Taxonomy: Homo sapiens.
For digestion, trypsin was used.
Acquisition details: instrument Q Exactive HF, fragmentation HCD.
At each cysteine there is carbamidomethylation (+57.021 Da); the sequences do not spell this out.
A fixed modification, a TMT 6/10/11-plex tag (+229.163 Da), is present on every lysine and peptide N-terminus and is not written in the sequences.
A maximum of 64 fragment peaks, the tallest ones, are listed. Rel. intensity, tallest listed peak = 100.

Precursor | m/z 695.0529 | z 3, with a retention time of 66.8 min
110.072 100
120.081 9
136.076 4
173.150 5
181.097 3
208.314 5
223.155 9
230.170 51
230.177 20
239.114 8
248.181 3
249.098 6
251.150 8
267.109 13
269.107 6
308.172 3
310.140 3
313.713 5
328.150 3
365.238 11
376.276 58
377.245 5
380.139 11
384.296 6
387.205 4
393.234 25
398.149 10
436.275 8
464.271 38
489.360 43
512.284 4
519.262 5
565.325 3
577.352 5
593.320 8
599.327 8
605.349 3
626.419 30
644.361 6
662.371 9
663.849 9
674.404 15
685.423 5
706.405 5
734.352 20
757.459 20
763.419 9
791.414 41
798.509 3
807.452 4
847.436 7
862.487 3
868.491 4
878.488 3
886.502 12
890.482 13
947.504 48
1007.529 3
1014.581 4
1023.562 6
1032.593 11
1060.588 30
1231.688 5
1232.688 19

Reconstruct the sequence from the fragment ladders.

The precursor's neutral mass is 2082.137 Da, given m/z 695.0529 and charge 3+.

The y series is read from the C-terminus and starts from water plus a proton (19.018):
y1 376.276: +357.258 = K(+229.16)
y2 489.360: +113.084 = L/I
y3 626.419: +137.059 = H
y4 757.459: +131.040 = M
y5 886.502: +129.043 = E
y6 1023.562: +137.060 = H
What is left from the last y ion to MH+: 1059.58 = a stretch that the mass alone does not identify

For the b series, read from the N-terminus and start from a proton (1.007):
b1 393.234: +392.227 = Y with the terminal +229.16
b2 464.271: +71.037 = A
b4 662.371: +198.100 = tentatively P + T, order unknown
b5 791.414: +129.043 = E
b6 890.482: +99.068 = V
b7 947.504: +57.022 = G
b8 1060.588: +113.084 = L/I

Combined: YA(198.100 Da)EVGLHEMHLK. These steps give only the mass of each gap. Mass does not tell L from I, so L stands for either.

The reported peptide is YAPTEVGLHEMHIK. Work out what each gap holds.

- PT: calculated 198.100, observed 198.100
Its calculated mass is 2082.134 Da, and the precursor gives 2082.137.

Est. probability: 99%
Peak assignments:
110.07 imm. H
136.08 imm. Y
223.16 int LH-CO
230.17 whole tag
239.11 int HE-CO
249.10 int HE-H2O
251.15 int LH
267.11 int HE
269.11 int MH
308.17 int GLH
310.14 int PTE-H2O
313.71 y3 2+
328.15 int PTE
365.24 a1
376.28 y1
380.14 int HEM-H2O
393.23 b1
398.15 int HEM
436.28 a2
464.27 b2
489.36 y2
512.28 y6 2+
599.33 b9 2+
626.42 y3
644.36 b4-H2O
662.37 b4
663.85 b10 2+
757.46 y4
763.42 a5
791.41 b5
862.49 a6
868.49 y5-H2O
886.50 y5
890.48 b6
947.50 b7
1023.56 y6
1032.59 a8
1060.59 b8